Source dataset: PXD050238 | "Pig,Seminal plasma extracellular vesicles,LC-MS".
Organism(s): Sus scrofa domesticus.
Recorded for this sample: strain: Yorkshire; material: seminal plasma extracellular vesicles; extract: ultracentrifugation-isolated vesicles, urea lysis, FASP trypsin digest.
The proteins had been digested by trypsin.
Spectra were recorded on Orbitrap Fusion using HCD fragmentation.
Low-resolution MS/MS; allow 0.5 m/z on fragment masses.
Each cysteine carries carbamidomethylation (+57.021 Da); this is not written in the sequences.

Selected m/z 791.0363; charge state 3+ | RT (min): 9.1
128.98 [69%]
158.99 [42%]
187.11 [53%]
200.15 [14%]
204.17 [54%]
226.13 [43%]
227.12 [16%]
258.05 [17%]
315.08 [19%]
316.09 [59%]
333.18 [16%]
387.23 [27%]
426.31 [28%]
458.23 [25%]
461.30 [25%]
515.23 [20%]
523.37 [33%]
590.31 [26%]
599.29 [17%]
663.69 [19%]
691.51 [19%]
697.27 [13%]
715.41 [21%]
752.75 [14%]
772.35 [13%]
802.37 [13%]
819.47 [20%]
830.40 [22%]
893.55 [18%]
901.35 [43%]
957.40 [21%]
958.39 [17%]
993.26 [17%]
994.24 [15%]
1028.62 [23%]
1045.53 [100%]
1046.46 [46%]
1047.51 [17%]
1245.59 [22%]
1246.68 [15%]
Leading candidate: DAEAAKEDAPKAEPEQTEGAEGK
Match confidence: 99%
Elemental formula: C97H155N27O42 | Precursor mass error: +2.0 ppm | Protein: Brain abundant membrane attached signal protein 1 (BASP1, A0A8D0PSH7) | Species: Sus scrofa | Measured neutral mass: 2370.087 Da
Peak annotations:
- y2, 204.17
- y3, 333.18
- y5, 461.30
- y6, 590.31
- y7, 691.51
- y8, 819.47
- y10, 1045.53
- y10^2, 523.37
- y12, 1245.59
- y17^2, 893.55
- y18^2, 957.40
- y19^2, 993.26
- y20^2, 1028.62
- y22^3, 752.75
- b2, 187.11
- b3, 316.09
- b4, 387.23
- b5, 458.23
- b7, 715.41
- b8, 830.40
- b9, 901.35
- b12^2, 599.29
- b13^2, 663.69
- b7-18, 697.27
- y8-17 or a8, 802.37
- y10 13C, 1046.46
- y12 13C, 1246.68